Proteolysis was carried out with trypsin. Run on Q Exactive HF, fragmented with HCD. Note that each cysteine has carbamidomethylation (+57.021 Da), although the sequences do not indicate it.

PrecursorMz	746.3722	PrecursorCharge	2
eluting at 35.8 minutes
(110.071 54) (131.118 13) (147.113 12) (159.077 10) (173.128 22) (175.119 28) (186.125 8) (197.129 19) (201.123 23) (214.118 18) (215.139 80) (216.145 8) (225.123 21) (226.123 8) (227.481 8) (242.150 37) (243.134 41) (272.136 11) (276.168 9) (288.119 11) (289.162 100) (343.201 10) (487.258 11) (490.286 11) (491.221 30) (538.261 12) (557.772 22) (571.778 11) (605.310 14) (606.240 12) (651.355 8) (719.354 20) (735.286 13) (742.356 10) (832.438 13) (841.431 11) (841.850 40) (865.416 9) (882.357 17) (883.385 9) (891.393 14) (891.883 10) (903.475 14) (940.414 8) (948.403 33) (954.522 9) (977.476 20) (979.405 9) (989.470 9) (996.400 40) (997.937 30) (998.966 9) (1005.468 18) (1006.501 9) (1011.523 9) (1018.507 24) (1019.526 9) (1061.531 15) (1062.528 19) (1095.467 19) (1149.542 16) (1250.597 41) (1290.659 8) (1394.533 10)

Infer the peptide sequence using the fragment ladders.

The 2+ precursor ion, m/z 746.3722, has neutral mass 1490.730 Da.

For the y series, read from the C-terminus and start from water plus a proton (19.018):
y1 147.113: +128.095 = K
y(n) 490.286: +343.173 = an open gap
y(n) 605.310: +115.024 = D
y(n) 719.354: +114.044 = N
y(n) 832.438: +113.084 = L/I
y(n) 903.475: +71.037 = A
y(n) 1018.507: +115.032 = D
y(n) 1149.542: +131.035 = M
y(n) 1250.597: +101.055 = T
Whole peptide (MH+) minus the last y ion: 241.14 = a gap that fits L/I + Q (order open)

The b ladder begins at 1.007 (a proton) and is read from the N-terminus:
b2 242.150: +241.143 = a gap that fits L/I + Q (order open)
b3 343.201: +101.051 = T

From these steps alone: <gap 241.143>TMDALND<gap 343.173>K. I and L are not distinguished.

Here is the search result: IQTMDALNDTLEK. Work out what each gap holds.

Gap 241.143 -> IQ (241.143)
Gap 343.173 -> TLE (343.174)
Whole peptide: calculated 1490.729 Da, measured 1490.730.

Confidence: confident
Peak labels:
147.11 → y1
490.29 → y4
605.31 → y5
719.35 → y6
832.44 → y7
903.48 → y8
1018.51 → y9
1149.54 → y10
1250.60 → y11
242.15 → b2
343.20 → b3
225.12 → b2-NH3